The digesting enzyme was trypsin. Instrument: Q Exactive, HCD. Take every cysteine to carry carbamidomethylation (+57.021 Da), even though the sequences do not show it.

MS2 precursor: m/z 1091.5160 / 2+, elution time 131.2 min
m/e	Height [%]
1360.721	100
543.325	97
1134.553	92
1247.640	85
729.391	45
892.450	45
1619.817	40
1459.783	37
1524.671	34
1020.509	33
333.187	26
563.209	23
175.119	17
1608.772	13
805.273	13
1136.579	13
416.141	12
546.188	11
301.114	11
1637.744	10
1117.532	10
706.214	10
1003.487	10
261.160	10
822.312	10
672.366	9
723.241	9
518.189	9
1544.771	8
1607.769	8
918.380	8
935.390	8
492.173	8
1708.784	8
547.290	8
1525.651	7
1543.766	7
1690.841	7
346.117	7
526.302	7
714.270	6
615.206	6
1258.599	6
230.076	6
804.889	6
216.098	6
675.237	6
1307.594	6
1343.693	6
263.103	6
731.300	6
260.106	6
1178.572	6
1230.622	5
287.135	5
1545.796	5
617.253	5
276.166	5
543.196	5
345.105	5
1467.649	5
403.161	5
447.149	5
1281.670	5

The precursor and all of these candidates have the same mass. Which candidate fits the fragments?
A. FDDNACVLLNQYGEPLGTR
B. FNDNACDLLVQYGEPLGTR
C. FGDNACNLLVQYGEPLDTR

Option: A; peptide: FDDNACVLLNQYGEPLGTR. Matches among the b and y ions: 20 for A, 8 for B and 2 for C.

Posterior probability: 0.99
Labelled peaks:
175.119 → y1
276.166 → y2
333.187 → y3
543.325 → y5
672.366 → y6
729.391 → y7
892.450 → y8
1020.509 → y9
1134.553 → y10
1247.640 → y11
1360.721 → y12
1459.783 → y13
1619.817 → y14
1690.841 → y15
263.103 → b2
492.173 → b4
563.209 → b5
723.241 → b6
822.312 → b7
935.390 → b8
526.302 → y5-NH3
1003.487 → y9-NH3
1117.532 → y10-NH3
1230.622 → y11-NH3
1343.693 → y12-NH3
546.188 → b5-NH3
706.214 → b6-NH3
805.273 → b7-NH3
230.076 → internal-DN
260.106 → internal-CV
301.114 → internal-DNA
345.105 → internal-DDN
346.117 → internal-NAC
416.141 → internal-DDNA